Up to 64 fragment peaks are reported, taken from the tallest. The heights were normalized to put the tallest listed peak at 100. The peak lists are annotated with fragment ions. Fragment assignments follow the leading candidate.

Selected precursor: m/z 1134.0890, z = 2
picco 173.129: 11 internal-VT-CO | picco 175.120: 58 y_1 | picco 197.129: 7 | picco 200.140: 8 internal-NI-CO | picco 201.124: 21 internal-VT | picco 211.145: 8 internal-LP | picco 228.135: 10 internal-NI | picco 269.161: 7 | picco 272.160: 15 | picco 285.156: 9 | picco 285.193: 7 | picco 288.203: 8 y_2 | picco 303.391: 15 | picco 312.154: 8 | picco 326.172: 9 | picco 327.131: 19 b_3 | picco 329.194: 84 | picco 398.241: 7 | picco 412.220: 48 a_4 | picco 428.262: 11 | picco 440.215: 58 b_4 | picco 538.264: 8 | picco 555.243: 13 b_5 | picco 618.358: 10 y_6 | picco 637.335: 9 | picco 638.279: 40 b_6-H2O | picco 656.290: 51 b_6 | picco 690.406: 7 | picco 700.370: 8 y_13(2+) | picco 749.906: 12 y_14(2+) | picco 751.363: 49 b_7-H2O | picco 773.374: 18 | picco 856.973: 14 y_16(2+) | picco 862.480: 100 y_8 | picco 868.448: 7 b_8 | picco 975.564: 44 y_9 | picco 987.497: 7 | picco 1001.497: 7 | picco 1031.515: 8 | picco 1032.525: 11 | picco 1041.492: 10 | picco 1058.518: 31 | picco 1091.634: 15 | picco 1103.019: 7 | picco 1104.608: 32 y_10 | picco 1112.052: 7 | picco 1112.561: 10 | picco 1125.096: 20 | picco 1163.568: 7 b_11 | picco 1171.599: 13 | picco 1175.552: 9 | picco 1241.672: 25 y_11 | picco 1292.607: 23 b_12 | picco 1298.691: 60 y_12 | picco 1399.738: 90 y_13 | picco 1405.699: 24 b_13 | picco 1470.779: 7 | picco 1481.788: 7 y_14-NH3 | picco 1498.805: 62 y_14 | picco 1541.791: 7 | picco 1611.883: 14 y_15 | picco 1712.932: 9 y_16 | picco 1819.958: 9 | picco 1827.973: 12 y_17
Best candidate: (pyro)-QTNIDTIVTGHELPFGTTAIR 99%
Calculated monoisotopic mass: 2266.1594 Da
Mass error: +1.8 ppm
Matched intensity: 71%
Precursor neutral mass: 2266.163 Da
Order not fixed by the main ion series: Q1-N3, P14-F15, G16-A19

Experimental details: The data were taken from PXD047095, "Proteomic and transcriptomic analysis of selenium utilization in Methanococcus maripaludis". Origin (species): Methanococcus maripaludis. Sample details: strain: JJ (DSM 2067); genome: CP026606; material: cells; medium: McSe medium. Protease used: trypsin. Measured on Q Exactive (HCD).